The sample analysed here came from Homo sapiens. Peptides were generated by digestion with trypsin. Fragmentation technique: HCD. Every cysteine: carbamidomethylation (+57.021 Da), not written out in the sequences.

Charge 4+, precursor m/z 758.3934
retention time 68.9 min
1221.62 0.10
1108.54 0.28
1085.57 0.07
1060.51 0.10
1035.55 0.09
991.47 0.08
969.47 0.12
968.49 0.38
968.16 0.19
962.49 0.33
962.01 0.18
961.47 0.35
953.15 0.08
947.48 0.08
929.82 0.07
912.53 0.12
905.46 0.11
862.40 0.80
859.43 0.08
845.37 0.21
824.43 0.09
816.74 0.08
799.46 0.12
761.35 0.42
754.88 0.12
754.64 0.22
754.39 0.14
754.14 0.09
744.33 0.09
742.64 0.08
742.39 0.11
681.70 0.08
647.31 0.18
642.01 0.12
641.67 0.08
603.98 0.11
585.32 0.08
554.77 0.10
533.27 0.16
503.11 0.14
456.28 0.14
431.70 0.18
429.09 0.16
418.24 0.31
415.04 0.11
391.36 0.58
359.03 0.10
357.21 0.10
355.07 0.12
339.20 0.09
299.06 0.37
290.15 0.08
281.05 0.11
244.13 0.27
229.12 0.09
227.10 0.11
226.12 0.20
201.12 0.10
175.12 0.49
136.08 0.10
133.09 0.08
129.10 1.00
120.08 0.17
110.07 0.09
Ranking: {"KDLVETLLHEM[+15.9949]IHAYLFVTNNDKDR": "99%"}
Modifications: oxidation on M11; Chemical formula: C134H212N36O42S; Theoretical neutral mass: 3029.5281 Da; Matched intensity: 65%; Cleavages seen: 18 of 24; Protein's organism: Homo sapiens
Peaks accounted for: imm(H) 110.07; imm(F) 120.08; imm(Y) 136.08; y1 175.12; int VT 201.12; b2-18 226.12; b2-17 227.10; int DL 229.12; b2 244.13; y2 290.15; b3-18 339.20; b3 357.21; y3 418.24; y7^2+ 431.70; b4 456.28; y4 533.27; y9^2+ 554.77; b5 585.32; b15^3+ 603.98; b16^3+ 641.67; b16^3+ 13C 642.01; y5 647.31; precursor-64^4+ 742.39; precursor-64^4+ 13C 742.64; y6-17 744.33; precursor-17^4+ 754.14; precursor-17^4+ 13C 754.39; precursor-17^4+ 13C2 754.64; y6 761.35; b7 799.46; y7-17 845.37; y7 862.40; b15^2+ 905.46; b8 912.53; y23^3+ 929.82; y8 961.47; b16^2+ 962.01; y24^3+ 968.16; y24^3+ 13C 968.49; y16^2+ 991.47; b17^2+ 1035.55; y9 1108.54; y10 1221.62